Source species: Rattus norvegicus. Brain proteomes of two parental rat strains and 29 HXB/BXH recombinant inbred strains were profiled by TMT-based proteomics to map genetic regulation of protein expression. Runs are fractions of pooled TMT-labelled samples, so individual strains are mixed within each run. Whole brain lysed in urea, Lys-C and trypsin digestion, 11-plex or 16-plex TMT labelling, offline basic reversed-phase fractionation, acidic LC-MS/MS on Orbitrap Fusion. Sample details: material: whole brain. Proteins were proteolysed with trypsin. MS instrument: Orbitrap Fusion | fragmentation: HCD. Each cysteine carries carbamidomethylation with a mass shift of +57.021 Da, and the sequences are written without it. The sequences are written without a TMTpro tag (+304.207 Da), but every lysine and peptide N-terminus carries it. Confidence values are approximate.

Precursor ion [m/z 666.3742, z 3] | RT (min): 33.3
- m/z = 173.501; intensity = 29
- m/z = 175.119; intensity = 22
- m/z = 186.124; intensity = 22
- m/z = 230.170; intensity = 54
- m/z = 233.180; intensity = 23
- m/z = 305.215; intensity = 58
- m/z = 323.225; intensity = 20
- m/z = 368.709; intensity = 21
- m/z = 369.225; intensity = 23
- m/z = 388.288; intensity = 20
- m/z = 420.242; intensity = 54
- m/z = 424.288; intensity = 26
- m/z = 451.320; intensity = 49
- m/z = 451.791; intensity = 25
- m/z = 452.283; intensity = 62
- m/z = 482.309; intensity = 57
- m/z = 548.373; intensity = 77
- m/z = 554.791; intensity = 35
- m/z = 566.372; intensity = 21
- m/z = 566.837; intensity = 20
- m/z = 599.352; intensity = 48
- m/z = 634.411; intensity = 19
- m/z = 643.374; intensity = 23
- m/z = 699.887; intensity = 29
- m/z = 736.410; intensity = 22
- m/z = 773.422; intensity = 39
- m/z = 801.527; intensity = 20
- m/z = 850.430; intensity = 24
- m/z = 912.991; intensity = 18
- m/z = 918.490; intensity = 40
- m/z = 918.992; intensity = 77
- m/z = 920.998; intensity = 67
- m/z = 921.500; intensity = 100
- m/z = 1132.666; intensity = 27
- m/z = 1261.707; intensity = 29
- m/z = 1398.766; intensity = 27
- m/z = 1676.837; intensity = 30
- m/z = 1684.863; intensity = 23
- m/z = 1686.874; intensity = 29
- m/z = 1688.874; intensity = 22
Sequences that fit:
1) FFHETETPRPK (near certain)
Molecular formula: C80[13C]14H143N19[15N]4O24 | Calculated mass: 1996.1027 Da | Matched intensity: 40% | Organism: Rattus norvegicus | Observed mass: 1996.101 Da | Residues whose order the peaks leave open: T5-E6, P8-R9
Explained peaks:
- m/z = 173.501; intensity = 29; assignment = ?
- m/z = 175.119; intensity = 22; assignment = ?
- m/z = 186.124; intensity = 22; assignment = ?
- m/z = 230.170; intensity = 54; assignment = ?
- m/z = 233.180; intensity = 23; assignment = ?
- m/z = 305.215; intensity = 58; assignment = whole tag
- m/z = 323.225; intensity = 20; assignment = ?
- m/z = 368.709; intensity = 21; assignment = b3++
- m/z = 369.225; intensity = 23; assignment = ?
- m/z = 388.288; intensity = 20; assignment = ?
- m/z = 420.242; intensity = 54; assignment = ?
- m/z = 424.288; intensity = 26; assignment = a1
- m/z = 451.320; intensity = 49; assignment = y1
- m/z = 451.791; intensity = 25; assignment = y5++
- m/z = 452.283; intensity = 62; assignment = b1
- m/z = 482.309; intensity = 57; assignment = ?
- m/z = 548.373; intensity = 77; assignment = y2
- m/z = 554.791; intensity = 35; assignment = ?
- m/z = 566.372; intensity = 21; assignment = ?
- m/z = 566.837; intensity = 20; assignment = y7++
- m/z = 599.352; intensity = 48; assignment = b2
- m/z = 634.411; intensity = 19; assignment = ?
- m/z = 643.374; intensity = 23; assignment = ?
- m/z = 699.887; intensity = 29; assignment = y9++
- m/z = 736.410; intensity = 22; assignment = b3
- m/z = 773.422; intensity = 39; assignment = y10++
- m/z = 801.527; intensity = 20; assignment = y4
- m/z = 850.430; intensity = 24; assignment = ?
- m/z = 912.991; intensity = 18; assignment = ?
- m/z = 918.490; intensity = 40; assignment = ?
- m/z = 918.992; intensity = 77; assignment = ?
- m/z = 920.998; intensity = 67; assignment = ?
- m/z = 921.500; intensity = 100; assignment = ?
- m/z = 1132.666; intensity = 27; assignment = y7
- m/z = 1261.707; intensity = 29; assignment = y8
- m/z = 1398.766; intensity = 27; assignment = y9
- m/z = 1676.837; intensity = 30; assignment = ?
- m/z = 1684.863; intensity = 23; assignment = ?
- m/z = 1686.874; intensity = 29; assignment = ?
- m/z = 1688.874; intensity = 22; assignment = ?